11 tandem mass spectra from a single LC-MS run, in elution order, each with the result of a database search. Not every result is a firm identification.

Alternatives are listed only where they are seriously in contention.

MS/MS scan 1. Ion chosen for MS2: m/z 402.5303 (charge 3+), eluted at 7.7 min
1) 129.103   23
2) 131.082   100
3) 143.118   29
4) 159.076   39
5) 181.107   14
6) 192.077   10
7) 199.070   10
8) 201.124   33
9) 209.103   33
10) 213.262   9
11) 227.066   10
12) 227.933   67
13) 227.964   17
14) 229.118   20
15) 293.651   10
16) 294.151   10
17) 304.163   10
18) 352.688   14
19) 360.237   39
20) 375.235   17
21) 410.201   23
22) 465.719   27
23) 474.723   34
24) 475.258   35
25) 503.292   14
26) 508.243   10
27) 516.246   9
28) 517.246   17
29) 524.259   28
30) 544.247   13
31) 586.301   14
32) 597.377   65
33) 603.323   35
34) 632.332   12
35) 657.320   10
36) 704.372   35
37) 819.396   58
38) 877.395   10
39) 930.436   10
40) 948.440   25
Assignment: SAVEDTQDGRK
Confidence in the match: 0.99
Other possibilities: none in contention
Elemental formula: C47H80N16O21
Calculated monoisotopic mass: 1204.5684 Da
Mass error: +0.6 ppm
Share of listed intensity explained: 60%
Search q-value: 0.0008
Cleavage: one end was not made by the enzyme
Residues whose order the peaks leave open: S1-A2, G9-K11
Peak assignments: 131.082 -> a2, 819.396 -> y7, 159.076 -> b2, 360.237 -> y3, 603.323 -> y5, 475.258 -> y4, 704.372 -> y6, 474.723 -> y8++, 201.124 -> int VE-CO, 524.259 -> y9++, 465.719 -> y8-H2O++, 948.440 -> y8, 410.201 -> y7++, 129.103 -> y1-H2O, 229.118 -> int VE, 352.688 -> y6++, 586.301 -> y5-NH3, 930.436 -> y8-H2O, 293.651 -> y5-NH3++

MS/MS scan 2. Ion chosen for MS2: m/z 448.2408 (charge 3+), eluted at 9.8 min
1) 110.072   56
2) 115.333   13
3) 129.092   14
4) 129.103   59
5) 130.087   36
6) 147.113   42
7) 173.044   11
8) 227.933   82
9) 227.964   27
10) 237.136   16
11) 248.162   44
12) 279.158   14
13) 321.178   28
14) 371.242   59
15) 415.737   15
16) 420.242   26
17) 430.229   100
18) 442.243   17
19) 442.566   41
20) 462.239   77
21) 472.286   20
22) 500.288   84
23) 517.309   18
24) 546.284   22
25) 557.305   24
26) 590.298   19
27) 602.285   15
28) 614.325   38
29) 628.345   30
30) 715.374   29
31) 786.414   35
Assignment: RTLEQTGHVSSK
Confidence in the match: 0.99
Other possibilities: none in contention
Elemental formula: C55H95N19O20
Calculated monoisotopic mass: 1341.7001 Da
Mass error: +0.4 ppm
Share of listed intensity explained: 69%
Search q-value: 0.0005
Cleavage: one end was not made by the enzyme
Residues whose order the peaks leave open: R1-L3
Peak assignments: 500.288 -> b4, 462.239 -> b8++, 371.242 -> b3, 129.103 -> y1-H2O, 110.072 -> immonium H, 147.113 -> y1, 442.566 -> prec-NH3+++, 614.325 -> y6, 130.087 -> y1-NH3, 786.414 -> b7, 628.345 -> b5, 715.374 -> y7, 321.178 -> y3, 420.242 -> y4, 557.305 -> y5, 546.284 -> b10-H2O++, 472.286 -> a4, 590.298 -> b11-NH3++, 442.243 -> prec-H2O+++, 237.136 -> int HV, 279.158 -> y5++

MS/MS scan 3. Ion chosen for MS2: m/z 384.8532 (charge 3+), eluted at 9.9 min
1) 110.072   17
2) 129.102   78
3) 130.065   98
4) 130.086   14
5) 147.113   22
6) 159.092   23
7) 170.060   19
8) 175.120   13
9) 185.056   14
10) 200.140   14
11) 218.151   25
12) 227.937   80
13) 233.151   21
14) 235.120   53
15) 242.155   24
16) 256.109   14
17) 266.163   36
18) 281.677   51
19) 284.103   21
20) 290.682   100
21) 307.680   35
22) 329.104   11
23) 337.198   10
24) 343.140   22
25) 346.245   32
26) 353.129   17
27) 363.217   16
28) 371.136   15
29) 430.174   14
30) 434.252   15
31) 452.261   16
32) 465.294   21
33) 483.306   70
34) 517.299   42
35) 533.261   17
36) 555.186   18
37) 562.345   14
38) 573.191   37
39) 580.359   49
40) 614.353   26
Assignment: SN(-nh3)WSDPHKAK
Confidence in the match: 0.75
Other possibilities: none in contention
Peak assignments: 290.682 -> y5++, 129.102 -> y1-H2O, 483.306 -> y4, 235.120 -> int PH, 580.359 -> y5, 573.191 -> b5, 266.163 -> int HK, 346.245 -> y3, 218.151 -> y2, 242.155 -> y4++, 159.092 -> immonium W, 147.113 -> y1, 343.140 -> a3, 284.103 -> int N(-nh3)W, 465.294 -> y4-H2O, 555.186 -> b5-H2O, 110.072 -> immonium H, 353.129 -> b3-H2O, 533.261 -> y9++, 363.217 -> int PHK, 434.252 -> int PHKA, 371.136 -> b3, 200.140 -> y2-H2O, 130.086 -> y1-NH3, 256.109 -> int N(-nh3)W-CO, 185.056 -> b2, 337.198 -> int HKA

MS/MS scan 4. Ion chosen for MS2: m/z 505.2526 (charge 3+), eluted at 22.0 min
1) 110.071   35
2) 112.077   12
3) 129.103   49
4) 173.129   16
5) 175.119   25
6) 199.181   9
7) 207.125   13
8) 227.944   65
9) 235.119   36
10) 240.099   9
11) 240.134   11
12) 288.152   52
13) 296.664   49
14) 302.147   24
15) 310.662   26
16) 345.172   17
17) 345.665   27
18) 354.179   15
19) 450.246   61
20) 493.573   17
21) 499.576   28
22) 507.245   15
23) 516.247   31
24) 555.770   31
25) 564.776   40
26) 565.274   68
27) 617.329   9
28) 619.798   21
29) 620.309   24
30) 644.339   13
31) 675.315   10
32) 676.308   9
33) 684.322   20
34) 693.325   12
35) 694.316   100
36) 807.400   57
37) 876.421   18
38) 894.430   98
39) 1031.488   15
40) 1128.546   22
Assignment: KQQ(deam)PHSLEDFQR
Confidence in the match: 0.65
Other possibilities: KQ(deam)QPHSLEDFQR, 0.35
Positional isomers that this scan does not fully resolve.
Peak assignments for the leading candidate: 694.316 -> y5, 894.430 -> y7, 565.274 -> y4, 450.246 -> y3, 807.400 -> y6, 564.776 -> y9++, 235.119 -> int PH, 110.071 -> immonium H, 516.247 -> y8++, 555.770 -> y9-H2O++, 499.576 -> prec-NH3+++, 345.665 -> b6-NH3++, 310.662 -> b5++, 175.119 -> y1, 302.147 -> b5-NH3++, 620.309 -> b5, 1128.546 -> y9, 684.322 -> y11-H2O++, 876.421 -> y7-H2O, 345.172 -> b6-H2O++, 507.245 -> y8-H2O++, 1031.488 -> y8, 354.179 -> b6++, 207.125 -> int PH-CO, 693.325 -> y11++, 240.134 -> b2-NH3, 676.308 -> y5-H2O

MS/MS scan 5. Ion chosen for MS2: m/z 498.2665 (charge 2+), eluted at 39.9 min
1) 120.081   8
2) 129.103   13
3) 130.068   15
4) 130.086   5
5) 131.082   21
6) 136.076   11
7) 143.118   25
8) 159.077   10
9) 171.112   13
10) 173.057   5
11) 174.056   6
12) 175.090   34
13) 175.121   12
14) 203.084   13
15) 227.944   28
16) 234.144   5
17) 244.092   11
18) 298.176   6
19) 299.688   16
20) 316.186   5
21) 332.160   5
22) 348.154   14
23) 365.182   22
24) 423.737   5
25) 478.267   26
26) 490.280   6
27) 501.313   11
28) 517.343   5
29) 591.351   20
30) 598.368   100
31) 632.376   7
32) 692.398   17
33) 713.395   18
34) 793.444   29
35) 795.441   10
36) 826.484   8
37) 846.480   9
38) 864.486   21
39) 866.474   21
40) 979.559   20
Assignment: MATTLLW(diox)K
Confidence in the match: 0.90
Other possibilities: none in contention
Elemental formula: C45H74N10O13S
Calculated monoisotopic mass: 994.5158 Da
Mass error: +2.7 ppm
Share of listed intensity explained: 37%
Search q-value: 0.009
Residues whose order the peaks leave open: W7-K8
Peak assignments: 175.090 -> a2, 793.444 -> y6, 478.267 -> y3, 365.182 -> y2, 864.486 -> y7, 591.351 -> y4, 692.398 -> y5, 348.154 -> y2-NH3, 129.103 -> y1-H2O, 203.084 -> b2, 846.480 -> y7-H2O, 298.176 -> int TTL-H2O, 130.086 -> y1-NH3, 423.737 -> y7-H2O++, 316.186 -> int TTL

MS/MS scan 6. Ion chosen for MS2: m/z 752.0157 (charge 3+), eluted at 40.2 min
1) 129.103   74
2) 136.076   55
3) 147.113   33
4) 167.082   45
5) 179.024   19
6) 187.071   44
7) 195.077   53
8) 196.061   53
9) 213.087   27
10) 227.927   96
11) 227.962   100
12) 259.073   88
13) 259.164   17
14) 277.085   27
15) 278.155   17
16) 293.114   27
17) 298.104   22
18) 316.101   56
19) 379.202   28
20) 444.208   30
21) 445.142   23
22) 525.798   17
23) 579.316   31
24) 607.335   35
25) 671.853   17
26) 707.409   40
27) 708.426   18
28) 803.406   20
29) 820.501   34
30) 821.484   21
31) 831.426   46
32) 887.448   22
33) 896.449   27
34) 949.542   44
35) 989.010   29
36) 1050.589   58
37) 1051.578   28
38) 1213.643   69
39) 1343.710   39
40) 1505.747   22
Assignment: EM(ox)GEEGVYEYTEIKTVTMK as its M+1 isotope
Confidence in the match: 0.99
Other possibilities: none in contention
Elemental formula: C97H153N21O36S2
Calculated monoisotopic mass: 2252.0229 Da
Share of listed intensity explained: 60%
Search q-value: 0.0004
Residues whose order the peaks leave open: E1-M2, G3-E5, G6-V7, T15-V16
Peak assignments: 259.073 -> b2-H2O, 129.103 -> y1-H2O, 1213.643 -> y10, 1050.589 -> y9, 316.101 -> b3-H2O, 136.076 -> immonium Y, 831.426 -> y14++, 187.071 -> int GE, 949.542 -> y8, 707.409 -> y6, 607.335 -> y10++, 820.501 -> y7, 147.113 -> y1, 579.316 -> y5, 379.202 -> y3, 293.114 -> int YE, 277.085 -> b2, 213.087 -> b2-CH4SO, 445.142 -> b4-H2O, 1505.747 -> y12, 887.448 -> y15-NH3++, 278.155 -> y2, 525.798 -> y9++, 671.853 -> y11++

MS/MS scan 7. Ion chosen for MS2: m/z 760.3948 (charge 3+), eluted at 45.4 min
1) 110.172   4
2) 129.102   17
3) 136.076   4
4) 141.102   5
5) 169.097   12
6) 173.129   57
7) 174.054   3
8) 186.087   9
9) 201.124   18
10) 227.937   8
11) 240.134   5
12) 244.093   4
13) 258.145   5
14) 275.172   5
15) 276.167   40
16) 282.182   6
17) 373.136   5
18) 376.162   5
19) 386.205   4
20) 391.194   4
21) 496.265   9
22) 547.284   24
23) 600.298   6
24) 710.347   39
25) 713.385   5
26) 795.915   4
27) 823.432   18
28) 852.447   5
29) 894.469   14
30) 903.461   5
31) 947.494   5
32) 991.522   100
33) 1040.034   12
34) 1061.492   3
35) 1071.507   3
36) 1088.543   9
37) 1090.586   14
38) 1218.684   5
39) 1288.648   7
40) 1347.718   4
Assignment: SLGQW(kyn)LNEEKVPAIYGVDTR
Confidence in the match: 0.90
Other possibilities: none in contention
Elemental formula: C101H159N27O33
Calculated monoisotopic mass: 2278.1594 Da
Mass error: +1.4 ppm
Share of listed intensity explained: 87%
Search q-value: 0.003
Residues whose order the peaks leave open: S1-L2, N7-E8, G16-V17, T19-R20
Peak assignments: 991.522 -> y9, 173.129 -> a2, 276.167 -> y2, 710.347 -> y6, 547.284 -> y5, 201.124 -> b2, 823.432 -> y7, 1090.586 -> y10, 894.469 -> y8, 1040.034 -> y18++, 169.097 -> int PA, 496.265 -> y9++, 186.087 -> int GQ, 1288.648 -> b11, 282.182 -> int PAI, 258.145 -> b3, 947.494 -> y16++, 376.162 -> int GQW(kyn), 1218.684 -> y11, 373.136 -> int NEE, 141.102 -> int PA-CO, 240.134 -> b3-H2O, 852.447 -> y15++, 386.205 -> b4, 1347.718 -> y12, 244.093 -> int NE, 391.194 -> y3, 136.076 -> immonium Y, 795.915 -> y14++, 1061.492 -> b9

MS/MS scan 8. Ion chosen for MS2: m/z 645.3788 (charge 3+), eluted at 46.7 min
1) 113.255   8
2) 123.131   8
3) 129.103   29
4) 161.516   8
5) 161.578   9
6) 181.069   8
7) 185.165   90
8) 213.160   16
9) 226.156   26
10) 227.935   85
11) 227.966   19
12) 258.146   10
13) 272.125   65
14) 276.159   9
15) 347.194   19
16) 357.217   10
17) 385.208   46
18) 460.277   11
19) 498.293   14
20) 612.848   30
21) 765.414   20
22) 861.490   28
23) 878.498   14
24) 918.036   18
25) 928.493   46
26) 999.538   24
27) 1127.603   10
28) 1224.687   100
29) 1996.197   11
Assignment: VIDGVLLPKAPEEILAEK
Confidence in the match: 0.99
Other possibilities: none in contention
Elemental formula: C89H152N20O27
Calculated monoisotopic mass: 1933.1136 Da
Mass error: +0.5 ppm
Share of listed intensity explained: 73%
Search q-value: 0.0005
Cleavage: one end was not made by the enzyme
Residues whose order the peaks leave open: D3-G4, V5-L7, P8-K9, P11-I14, E17-K18
Peak assignments: 1224.687 -> y11, 185.165 -> a2, 272.125 -> int DGV, 928.493 -> y8, 385.208 -> b4, 612.848 -> y11++, 129.103 -> y1-H2O, 861.490 -> y16++, 226.156 -> int PK, 999.538 -> y9, 347.194 -> y3, 918.036 -> y17++, 213.160 -> b2, 460.277 -> y4, 258.146 -> y2-H2O, 357.217 -> a4, 276.159 -> y2

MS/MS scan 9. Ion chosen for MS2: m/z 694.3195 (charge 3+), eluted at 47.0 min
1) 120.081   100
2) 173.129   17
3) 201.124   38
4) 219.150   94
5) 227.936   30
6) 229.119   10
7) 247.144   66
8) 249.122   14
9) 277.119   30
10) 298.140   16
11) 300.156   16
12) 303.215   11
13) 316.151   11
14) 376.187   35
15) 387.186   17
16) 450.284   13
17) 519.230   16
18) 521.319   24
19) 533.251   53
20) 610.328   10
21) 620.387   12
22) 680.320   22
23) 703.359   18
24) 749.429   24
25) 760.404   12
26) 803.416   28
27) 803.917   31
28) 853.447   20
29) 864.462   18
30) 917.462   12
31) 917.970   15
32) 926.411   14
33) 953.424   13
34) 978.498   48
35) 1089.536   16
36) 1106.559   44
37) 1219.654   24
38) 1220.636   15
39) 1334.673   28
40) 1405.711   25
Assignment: EAPFTHFNPSC(cam)LFPSC(pam)R
Confidence in the match: 0.35
Other possibilities: none in contention
Peak assignments: 120.081 -> immonium F, 533.251 -> y4, 680.320 -> y5, 298.140 -> b3, 926.411 -> b8-H2O, 953.424 -> y7

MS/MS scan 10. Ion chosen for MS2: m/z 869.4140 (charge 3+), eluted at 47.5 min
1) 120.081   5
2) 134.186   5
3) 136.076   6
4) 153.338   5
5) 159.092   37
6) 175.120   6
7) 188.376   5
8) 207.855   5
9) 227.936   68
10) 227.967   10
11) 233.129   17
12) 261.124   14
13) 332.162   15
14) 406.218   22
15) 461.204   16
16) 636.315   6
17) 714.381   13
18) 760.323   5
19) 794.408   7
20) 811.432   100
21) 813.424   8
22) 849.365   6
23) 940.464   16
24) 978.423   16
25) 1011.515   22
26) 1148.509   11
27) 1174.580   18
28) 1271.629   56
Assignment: AAGSSGFEAAEVAWPYAEPPEALER as its M+1 isotope
Confidence in the match: 0.90
Other possibilities: none in contention
Elemental formula: C117H169N29O39
Calculated monoisotopic mass: 2604.2132 Da
Share of listed intensity explained: 79%
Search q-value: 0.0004
Residues whose order the peaks leave open: A1-A10, V12-A13, P20-E24
Peak assignments: 811.432 -> y7, 1271.629 -> y11, 159.092 -> immonium W, 406.218 -> y7++, 1011.515 -> y9, 1174.580 -> y10, 233.129 -> int PY-CO, 940.464 -> y8, 978.423 -> b11, 461.204 -> int PYAE, 332.162 -> int PYA, 261.124 -> int PY, 714.381 -> y6, 1148.509 -> b13, 794.408 -> y7-NH3, 849.365 -> b10, 136.076 -> immonium Y, 636.315 -> y11++, 175.120 -> y1, 760.323 -> b9-H2O, 120.081 -> immonium F

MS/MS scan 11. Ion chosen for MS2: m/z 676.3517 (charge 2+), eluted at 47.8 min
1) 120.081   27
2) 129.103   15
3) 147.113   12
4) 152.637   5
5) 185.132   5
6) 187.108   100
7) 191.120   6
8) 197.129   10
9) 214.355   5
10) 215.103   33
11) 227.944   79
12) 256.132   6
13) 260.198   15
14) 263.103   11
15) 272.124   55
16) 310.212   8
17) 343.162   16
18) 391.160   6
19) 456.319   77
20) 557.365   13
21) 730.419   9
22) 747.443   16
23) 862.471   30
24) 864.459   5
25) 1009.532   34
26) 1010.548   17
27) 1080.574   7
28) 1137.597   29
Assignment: DVGAFDW(kyn)TPVLK
Confidence in the match: 0.90
Other possibilities: none in contention
Elemental formula: C63H94N14O19
Calculated monoisotopic mass: 1350.6820 Da
Mass error: +5.1 ppm
Share of listed intensity explained: 80%
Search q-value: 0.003
Residues whose order the peaks leave open: D1-V2, P9-V10
Peak assignments: 187.108 -> a2, 456.319 -> y4, 272.124 -> b3, 1009.532 -> y8, 215.103 -> b2, 862.471 -> y7, 1137.597 -> y10, 120.081 -> immonium F, 747.443 -> y6, 343.162 -> b4, 260.198 -> y2, 129.103 -> y1-H2O, 557.365 -> y5, 147.113 -> y1, 263.103 -> int FD, 197.129 -> int PV, 730.419 -> y6-NH3, 310.212 -> int PVL, 1080.574 -> y9, 391.160 -> int GAFD

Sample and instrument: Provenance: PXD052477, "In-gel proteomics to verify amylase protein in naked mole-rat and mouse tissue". Species listed for the study: Mus musculus and Heterocephalus glaber. Protease for the digest: trypsin. Data were collected with HCD fragmentation on Orbitrap Exploris 480.